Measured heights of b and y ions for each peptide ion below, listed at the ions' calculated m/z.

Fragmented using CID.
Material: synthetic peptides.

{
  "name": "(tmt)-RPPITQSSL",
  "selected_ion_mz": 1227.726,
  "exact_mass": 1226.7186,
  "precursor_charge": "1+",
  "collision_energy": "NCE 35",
  "mass": [386.271, 648.356, 693.461, 745.409, 794.509, 842.462, 922.567, 1009.599, 1096.631],
  "h": [120, 40, 50, 30, 30, 999, 40, 60, 140],
  "label": ["b1", "y6", "b4", "y7", "b5", "y8", "b6", "b7", "b8"]
}

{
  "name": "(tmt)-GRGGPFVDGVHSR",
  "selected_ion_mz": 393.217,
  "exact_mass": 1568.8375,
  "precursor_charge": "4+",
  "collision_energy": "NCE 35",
  "mass": [175.119, 200.109, 222.150, 249.643, 262.151, 278.154, 279.172, 327.698, 335.667, 338.510, 376.525, 399.210, 401.232, 436.905, 443.293, 450.766, 458.735, 465.916, 498.278, 507.262, 508.280, 536.790, 555.300, 564.283, 586.325, 670.327],
  "h": [40, 400, 10, 40, 250, 729, 40, 20, 40, 20, 230, 340, 210, 150, 10, 200, 50, 40, 30, 40, 999, 659, 50, 10, 410, 50],
  "label": ["y1", "y3++", "b2++", "y4++", "y2", "y5++", "b4++", "b5++", "y6++", "y9+++", "y11+++", "y3", "b6++", "b11+++", "b2", "b7++", "y8++", "b12+++", "y4", "y9++", "b8++", "b9++", "y5", "y11++", "b10++", "y6"]
}

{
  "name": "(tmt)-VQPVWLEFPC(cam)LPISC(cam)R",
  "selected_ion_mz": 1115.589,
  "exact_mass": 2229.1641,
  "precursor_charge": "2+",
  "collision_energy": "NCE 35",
  "mass": [329.239, 457.297, 632.318, 653.418, 745.403, 839.498, 905.433, 951.474, 952.582, 1002.486, 1081.624, 1149.554, 1228.693, 1278.597, 1391.681, 1485.776, 1577.760, 1598.860, 1676.829, 1773.881, 1901.940],
  "h": [20, 80, 70, 60, 10, 70, 30, 20, 999, 220, 130, 140, 140, 90, 80, 20, 100, 40, 10, 170, 30],
  "label": ["b1", "b2", "y5", "b4", "y6", "b5", "y7", "y15++", "b6", "y8", "b7", "y9", "b8", "y10", "y11", "b10", "y12", "b11", "y13", "y14", "y15"]
}

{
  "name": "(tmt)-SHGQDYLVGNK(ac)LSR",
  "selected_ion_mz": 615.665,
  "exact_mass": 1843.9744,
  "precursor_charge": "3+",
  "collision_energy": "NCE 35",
  "mass": [262.151, 320.174, 330.195, 358.706, 375.235, 377.688, 408.240, 454.261, 459.219, 464.782, 511.283, 515.761, 545.341, 546.314, 565.296, 593.806, 603.828, 639.341, 650.828, 659.383, 716.405, 735.881, 754.368, 792.423, 815.473, 835.939, 917.431, 928.557, 1030.516, 1091.621, 1129.584, 1206.648],
  "h": [90, 70, 10, 20, 80, 10, 70, 60, 569, 30, 30, 669, 50, 40, 290, 140, 20, 20, 50, 140, 999, 80, 50, 90, 599, 30, 60, 150, 80, 40, 20, 20],
  "label": ["y2", "b4++", "y5++", "y6++", "y3", "b5++", "y7++", "b2", "b6++", "y8++", "b3", "b7++", "y4", "y9++", "b8++", "b9++", "y10++", "b4", "b10++", "y5", "y6", "b11++", "b5", "b12++", "y7", "b13++", "b6", "y8", "b7", "y9", "b8", "y10"]
}

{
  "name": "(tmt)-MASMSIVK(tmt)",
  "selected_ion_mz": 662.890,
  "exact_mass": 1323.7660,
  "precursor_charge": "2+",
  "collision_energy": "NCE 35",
  "mass": [361.211, 376.276, 403.754, 432.248, 475.344, 519.280, 588.428, 650.320, 675.460, 737.352, 806.501, 850.436, 893.533, 949.505, 964.570],
  "h": [659, 959, 110, 490, 859, 599, 370, 340, 769, 619, 470, 589, 829, 719, 999],
  "label": ["b1", "y1", "y5++", "b2", "y2", "b3", "y3", "b4", "y4", "b5", "y5", "b6", "y6", "b7", "y7"]
}

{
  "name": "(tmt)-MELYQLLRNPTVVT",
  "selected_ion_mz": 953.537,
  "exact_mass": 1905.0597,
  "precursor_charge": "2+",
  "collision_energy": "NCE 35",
  "mass": [361.211, 393.727, 490.253, 516.303, 570.840, 603.337, 630.346, 638.868, 695.889, 708.914, 744.416, 766.401, 773.435, 786.447, 794.940, 844.474, 894.008, 894.459, 899.531, 1007.543, 1012.615, 1120.627, 1140.674, 1276.729, 1303.737, 1416.821, 1545.864],
  "h": [140, 20, 549, 10, 140, 440, 20, 20, 20, 20, 20, 410, 10, 559, 100, 20, 40, 679, 529, 549, 370, 999, 400, 10, 500, 260, 170],
  "label": ["b1", "y7++", "b2", "y5", "y10++", "b3", "y6", "b8++", "b9++", "y12++", "b10++", "b4", "y13++", "y7", "b11++", "b12++", "b13++", "b5", "y8", "b6", "y9", "b7", "y10", "b8", "y11", "y12", "y13"]
}

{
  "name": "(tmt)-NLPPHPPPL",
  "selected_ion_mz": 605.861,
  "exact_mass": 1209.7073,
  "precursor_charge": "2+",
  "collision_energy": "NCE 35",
  "mass": [229.155, 326.207, 344.213, 377.716, 394.734, 423.260, 443.261, 457.297, 491.787, 540.314, 554.350, 560.319, 754.425, 788.462, 885.514],
  "h": [100, 210, 20, 10, 80, 769, 50, 130, 20, 130, 20, 20, 20, 999, 60],
  "label": ["y2", "y3", "b1", "y7++", "b5++", "y4", "b6++", "b2", "b7++", "b8++", "b3", "y5", "y7", "b5", "b6"]
}

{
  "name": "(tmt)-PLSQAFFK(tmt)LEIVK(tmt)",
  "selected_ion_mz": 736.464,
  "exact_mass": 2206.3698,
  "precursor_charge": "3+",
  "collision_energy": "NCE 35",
  "mass": [359.239, 376.276, 440.307, 475.344, 527.339, 588.428, 594.410, 655.398, 667.944, 689.418, 717.471, 726.435, 741.478, 745.960, 776.997, 810.482, 830.555, 841.026, 867.024, 873.503, 884.542, 916.558, 941.084, 1020.572, 1187.813, 1334.881, 1377.829, 1481.950, 1552.987, 1619.956],
  "h": [25, 604, 222, 481, 173, 617, 321, 210, 382, 999, 863, 284, 62, 358, 358, 888, 469, 259, 506, 185, 395, 604, 136, 123, 49, 49, 12, 25, 12, 25],
  "label": ["y4++", "y1", "b2", "y2", "b3", "y3", "y6++", "b4", "y7++", "b8++", "y4", "b5", "y8++", "b9++", "y9++", "b10++", "y5", "y10++", "b11++", "b6", "y11++", "b12++", "y12++", "b7", "y6", "y7", "b8", "y8", "y9", "b10"]
}

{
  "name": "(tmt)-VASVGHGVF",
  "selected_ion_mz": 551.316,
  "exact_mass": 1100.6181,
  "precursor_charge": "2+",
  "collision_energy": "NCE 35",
  "mass": [390.732, 419.243, 459.235, 468.777, 487.308, 516.257, 586.376, 643.398, 780.457],
  "h": [190, 949, 30, 999, 20, 20, 40, 110, 50],
  "label": ["b6++", "b7++", "y4", "b8++", "b3", "y5", "b4", "b5", "b6"]
}

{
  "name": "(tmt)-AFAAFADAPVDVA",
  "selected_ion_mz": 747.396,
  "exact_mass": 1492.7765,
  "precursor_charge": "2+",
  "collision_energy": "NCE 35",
  "mass": [304.150, 500.271, 519.313, 571.309, 590.350, 686.336, 737.418, 808.456, 904.441, 923.482, 975.478, 994.520, 1190.641, 1305.668],
  "h": [29, 342, 29, 86, 86, 57, 114, 114, 29, 143, 29, 999, 86, 114],
  "label": ["y3", "y5", "b3", "y6", "b4", "y7", "b5", "b6", "y9", "b7", "y10", "b8", "b10", "b11"]
}